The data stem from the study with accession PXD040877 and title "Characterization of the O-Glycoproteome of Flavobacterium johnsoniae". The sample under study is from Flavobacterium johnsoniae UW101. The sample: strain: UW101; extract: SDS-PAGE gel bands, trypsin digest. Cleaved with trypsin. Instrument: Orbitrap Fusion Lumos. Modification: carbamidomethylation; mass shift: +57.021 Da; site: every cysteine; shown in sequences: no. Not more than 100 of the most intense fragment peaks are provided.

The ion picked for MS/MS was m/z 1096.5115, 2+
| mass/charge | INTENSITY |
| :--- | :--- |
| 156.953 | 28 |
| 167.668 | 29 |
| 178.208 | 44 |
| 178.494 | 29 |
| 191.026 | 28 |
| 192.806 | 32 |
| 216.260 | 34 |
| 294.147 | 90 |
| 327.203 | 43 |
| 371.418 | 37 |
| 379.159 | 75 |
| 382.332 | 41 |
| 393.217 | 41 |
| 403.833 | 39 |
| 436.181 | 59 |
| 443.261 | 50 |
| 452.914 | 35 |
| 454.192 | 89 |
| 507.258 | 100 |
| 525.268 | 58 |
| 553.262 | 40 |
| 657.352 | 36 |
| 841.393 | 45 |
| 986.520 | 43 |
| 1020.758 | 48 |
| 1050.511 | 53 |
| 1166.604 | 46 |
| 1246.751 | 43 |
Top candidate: (pyro)-QSPTGVQM(ox)NSIDLTDVNVM(ox)K [90%]
Elemental formula: C90H150N24O35S2
Monoisotopic mass: 2191.0137 Da
Precursor mass error: -2.4 ppm
Matched intensity: 55%
Backbone bonds with an ion: 6 of 19
Taxon: Flavobacterium johnsoniae
Precursor neutral mass: 2191.008 Da
Order not fixed by the main ion series: Q1-G5, Q7-I11, D12-V16, M19-K20
What each peak is:
294.147	y2
379.159	b4-H2O
393.217	y3
436.181	b5-H2O
443.261	y4-CH4SO
454.192	b5
507.258	y4
525.268	a6
553.262	b6
657.352	y6-CH4SO
986.520	y9-CH4SO
1050.511	y9